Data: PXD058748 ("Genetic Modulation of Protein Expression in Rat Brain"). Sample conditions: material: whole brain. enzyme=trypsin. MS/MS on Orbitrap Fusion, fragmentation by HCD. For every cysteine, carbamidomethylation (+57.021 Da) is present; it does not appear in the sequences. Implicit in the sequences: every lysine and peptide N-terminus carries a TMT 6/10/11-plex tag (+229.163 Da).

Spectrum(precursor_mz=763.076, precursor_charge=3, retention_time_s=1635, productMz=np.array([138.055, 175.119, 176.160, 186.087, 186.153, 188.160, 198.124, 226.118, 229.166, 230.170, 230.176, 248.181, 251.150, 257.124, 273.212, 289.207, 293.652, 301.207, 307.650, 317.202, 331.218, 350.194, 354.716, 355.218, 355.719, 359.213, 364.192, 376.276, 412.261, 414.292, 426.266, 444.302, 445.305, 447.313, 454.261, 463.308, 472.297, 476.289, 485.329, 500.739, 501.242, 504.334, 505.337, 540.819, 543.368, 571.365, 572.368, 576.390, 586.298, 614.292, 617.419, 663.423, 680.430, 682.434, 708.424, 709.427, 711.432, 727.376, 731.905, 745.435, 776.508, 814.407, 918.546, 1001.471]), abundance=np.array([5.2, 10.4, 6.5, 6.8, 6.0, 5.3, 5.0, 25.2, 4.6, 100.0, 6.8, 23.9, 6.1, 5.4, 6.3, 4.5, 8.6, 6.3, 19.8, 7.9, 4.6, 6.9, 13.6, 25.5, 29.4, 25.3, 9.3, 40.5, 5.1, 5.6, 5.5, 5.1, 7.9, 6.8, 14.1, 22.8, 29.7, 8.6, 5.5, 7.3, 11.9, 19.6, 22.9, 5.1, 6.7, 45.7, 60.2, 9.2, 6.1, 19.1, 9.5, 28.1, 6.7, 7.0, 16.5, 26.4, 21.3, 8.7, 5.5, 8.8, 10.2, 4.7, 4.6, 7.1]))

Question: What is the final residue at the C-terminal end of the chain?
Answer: Lysine, written K.

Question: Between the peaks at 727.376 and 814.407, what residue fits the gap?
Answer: Observed difference: 87.031. Matching residue: serine (S). Residue mass: 87.032.

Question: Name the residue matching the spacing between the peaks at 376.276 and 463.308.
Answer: Measured gap 87.032 versus residue mass 87.032: a match to serine (S).

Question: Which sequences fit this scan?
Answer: SHCLSEGATNPQISLSK
Certainty: very high
Runners-up: none

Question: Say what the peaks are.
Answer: 230.17: intact tag, 289.21: a1, 307.65: b3(2+), 317.20: b1, 364.19: b4(2+), 376.28: y1, 426.27: a2, 454.26: b2, 463.31: y2, 500.74: b7(2+), 576.39: y3, 586.30: a3, 614.29: b3, 663.42: y4, 727.38: b4, 776.51: y5, 814.41: b5